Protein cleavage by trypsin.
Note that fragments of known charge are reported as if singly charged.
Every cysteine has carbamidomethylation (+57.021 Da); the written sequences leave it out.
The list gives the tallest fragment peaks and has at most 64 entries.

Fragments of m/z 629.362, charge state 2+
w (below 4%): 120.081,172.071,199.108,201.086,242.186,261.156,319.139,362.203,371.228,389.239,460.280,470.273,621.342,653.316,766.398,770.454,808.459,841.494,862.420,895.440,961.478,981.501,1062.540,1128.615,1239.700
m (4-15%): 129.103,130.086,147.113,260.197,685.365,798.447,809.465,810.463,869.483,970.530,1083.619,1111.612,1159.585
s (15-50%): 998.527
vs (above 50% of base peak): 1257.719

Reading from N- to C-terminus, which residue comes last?
K, that is, lysine.

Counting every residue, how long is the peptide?
It contains 11 residues.

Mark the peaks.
{"129.103": "y1-18", "130.086": "y1-17", "147.113": "y1", "201.086": "AE internal", "242.186": "y2-18", "260.197": "y2", "371.228": "y3-18", "389.239": "y3", "460.280": "y4", "470.273": "b4", "685.365": "b6", "770.454": "a7", "798.447": "b7", "841.494": "a8", "869.483": "b8", "970.530": "a9", "981.501": "b9-17", "998.527": "b9", "1083.619": "a10", "1111.612": "b10", "1257.719": "precursor"}

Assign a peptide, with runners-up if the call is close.
RALESQLAELK
Match confidence: 99%
Could also be: none found

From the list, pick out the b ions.
b4, b6, b7, b8, b9 and b10.

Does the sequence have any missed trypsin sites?
The number of missed sites is 1: after R1.

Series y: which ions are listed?
y1, y2, y3 and y4.

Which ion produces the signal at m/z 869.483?
The peak at m/z 869.483 is the ion b8, which here means the first 8 residues (RALESQLA), charge 1+.